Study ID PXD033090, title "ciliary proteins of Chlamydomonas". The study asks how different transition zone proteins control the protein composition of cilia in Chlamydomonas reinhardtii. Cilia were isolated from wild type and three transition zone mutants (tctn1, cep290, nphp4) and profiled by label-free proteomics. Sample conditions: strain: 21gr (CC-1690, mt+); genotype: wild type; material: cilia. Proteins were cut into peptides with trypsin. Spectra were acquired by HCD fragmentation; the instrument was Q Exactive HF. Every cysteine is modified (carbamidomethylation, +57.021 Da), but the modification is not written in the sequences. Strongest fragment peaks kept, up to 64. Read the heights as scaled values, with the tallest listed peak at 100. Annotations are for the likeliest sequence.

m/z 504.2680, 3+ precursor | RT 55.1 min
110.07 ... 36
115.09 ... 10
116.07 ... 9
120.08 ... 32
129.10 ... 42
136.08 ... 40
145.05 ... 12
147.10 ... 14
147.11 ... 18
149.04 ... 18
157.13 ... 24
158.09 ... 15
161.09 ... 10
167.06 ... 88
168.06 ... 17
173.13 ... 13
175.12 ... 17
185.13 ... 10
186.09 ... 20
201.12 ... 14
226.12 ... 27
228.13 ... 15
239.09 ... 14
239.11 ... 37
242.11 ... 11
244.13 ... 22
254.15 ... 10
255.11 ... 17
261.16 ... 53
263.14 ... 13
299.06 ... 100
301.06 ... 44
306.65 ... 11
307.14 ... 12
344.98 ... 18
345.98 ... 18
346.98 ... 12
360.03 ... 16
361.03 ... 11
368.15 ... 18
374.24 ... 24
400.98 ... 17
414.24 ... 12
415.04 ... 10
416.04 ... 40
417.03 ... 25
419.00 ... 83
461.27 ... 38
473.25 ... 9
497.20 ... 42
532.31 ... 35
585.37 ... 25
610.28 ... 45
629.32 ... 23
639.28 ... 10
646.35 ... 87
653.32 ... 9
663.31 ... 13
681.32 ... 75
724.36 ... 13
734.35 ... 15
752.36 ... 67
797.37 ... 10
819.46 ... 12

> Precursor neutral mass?
It comes to 1509.782 Da, via (m/z − 1.00728) × 3.

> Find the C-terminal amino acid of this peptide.
Lysine, K.

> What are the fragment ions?
147.11 = y1 +K; 261.16 = y2 +N; 374.24 = y3 +L; 461.27 = y4 +S; 532.31 = y5 +A; 646.35 = y6 +N; 239.11 = b2 +TH; 368.15 = b3 +E; 497.20 = b4 +E; 610.28 = b5 +L; 681.32 = b6 +A; 752.36 = b7 +A; 129.10 = y1-H2O; 244.13 = y2-NH3; 629.32 = y6-NH3; 663.31 = b6-H2O; 734.35 = b7-H2O; 724.36 = a7; 110.07 = H immonium

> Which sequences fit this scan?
{"THEELAAINASLNK": "99%"}

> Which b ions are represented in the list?
b2, b3, b4, b5, b6 and b7.

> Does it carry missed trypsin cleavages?
There are none.